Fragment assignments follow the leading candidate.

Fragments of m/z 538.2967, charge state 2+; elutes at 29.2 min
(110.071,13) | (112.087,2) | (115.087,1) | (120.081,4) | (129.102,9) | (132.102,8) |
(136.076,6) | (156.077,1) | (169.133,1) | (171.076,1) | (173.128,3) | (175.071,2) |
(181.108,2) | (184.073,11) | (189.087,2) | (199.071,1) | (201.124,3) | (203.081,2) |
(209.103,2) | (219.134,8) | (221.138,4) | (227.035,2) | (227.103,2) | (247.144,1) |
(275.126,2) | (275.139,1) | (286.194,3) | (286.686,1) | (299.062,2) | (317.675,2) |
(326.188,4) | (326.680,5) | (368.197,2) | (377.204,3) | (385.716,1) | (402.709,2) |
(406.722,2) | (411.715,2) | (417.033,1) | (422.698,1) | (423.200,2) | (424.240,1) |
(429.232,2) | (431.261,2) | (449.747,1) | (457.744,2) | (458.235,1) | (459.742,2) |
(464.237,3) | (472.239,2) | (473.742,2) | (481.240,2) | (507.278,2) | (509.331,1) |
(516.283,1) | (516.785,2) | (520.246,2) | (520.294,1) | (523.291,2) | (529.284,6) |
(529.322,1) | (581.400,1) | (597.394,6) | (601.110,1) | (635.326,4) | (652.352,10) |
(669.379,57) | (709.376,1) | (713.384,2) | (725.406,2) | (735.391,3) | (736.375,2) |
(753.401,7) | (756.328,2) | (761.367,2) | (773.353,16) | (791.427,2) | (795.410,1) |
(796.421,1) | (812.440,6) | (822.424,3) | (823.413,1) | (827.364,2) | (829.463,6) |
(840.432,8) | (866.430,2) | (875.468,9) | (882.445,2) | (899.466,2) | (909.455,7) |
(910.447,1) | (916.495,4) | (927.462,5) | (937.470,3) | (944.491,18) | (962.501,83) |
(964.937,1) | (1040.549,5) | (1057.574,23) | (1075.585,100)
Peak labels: 132.102 [y1], 219.134 [y2], 635.326 [y6], 791.427 [y7], 669.379 [b5], 385.716 [b6++], 429.232 [b7++], 944.491 [b8], 201.124 [y2-H2O], 424.240 [b3-NH3], 652.352 [b5-NH3], 326.188 [b5-H2O++], 326.680 [b5-NH3++], 753.401 [b6-NH3], 377.204 [b6-NH3++], 840.432 [b7-NH3], 927.462 [b8-NH3], 464.237 [b8-NH3++], 916.495 [a8], 1075.585 [precursor], 112.087 [Imm-R-NH3]
Peptide matches: {"QRRLDTSSL": "very high"}
Error: +0.6 ppm; Share of listed intensity explained: 44%; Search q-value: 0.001; From protein: Rho guanine nucleotide exchange factor 12 (ARHGEF12, Q9NZN5); Residues: 991-999; Measured neutral mass: 1074.579 Da

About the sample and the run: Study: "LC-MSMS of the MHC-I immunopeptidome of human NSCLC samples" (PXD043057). Organism: Homo sapiens. Which protease was used? None; the peptides were measured undigested. The mass spectrometer was orbitrap.